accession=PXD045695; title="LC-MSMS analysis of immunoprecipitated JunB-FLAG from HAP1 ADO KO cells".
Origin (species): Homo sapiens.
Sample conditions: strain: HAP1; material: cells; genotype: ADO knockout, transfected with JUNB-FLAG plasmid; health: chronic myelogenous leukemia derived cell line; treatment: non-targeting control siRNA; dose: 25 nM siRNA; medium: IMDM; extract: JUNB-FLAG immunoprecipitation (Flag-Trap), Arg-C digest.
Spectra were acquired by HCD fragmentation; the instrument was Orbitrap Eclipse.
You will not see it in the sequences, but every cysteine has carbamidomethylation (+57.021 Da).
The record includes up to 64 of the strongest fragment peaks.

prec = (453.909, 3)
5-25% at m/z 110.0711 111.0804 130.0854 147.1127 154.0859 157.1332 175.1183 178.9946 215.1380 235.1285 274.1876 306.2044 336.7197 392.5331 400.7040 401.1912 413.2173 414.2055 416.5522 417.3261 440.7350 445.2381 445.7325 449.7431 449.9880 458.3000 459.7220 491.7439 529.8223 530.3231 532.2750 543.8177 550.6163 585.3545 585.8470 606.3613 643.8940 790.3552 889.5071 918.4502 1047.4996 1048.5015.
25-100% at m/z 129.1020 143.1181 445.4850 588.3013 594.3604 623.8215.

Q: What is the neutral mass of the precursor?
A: Using (m/z − 1.00728) × 3, the mass is 1358.705 Da.

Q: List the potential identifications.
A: LAKEKEEEEVR, 0.99

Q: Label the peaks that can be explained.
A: 175.1183 y1; 274.1876 y2; 532.2750 y4; 790.3552 y6; 918.4502 y7; 459.7220 y7²⁺; 1047.4996 y8; 588.3013 y9²⁺; 392.5331 y9³⁺; 623.8215 y10²⁺; 157.1332 a2; 1048.5015 y8 iso1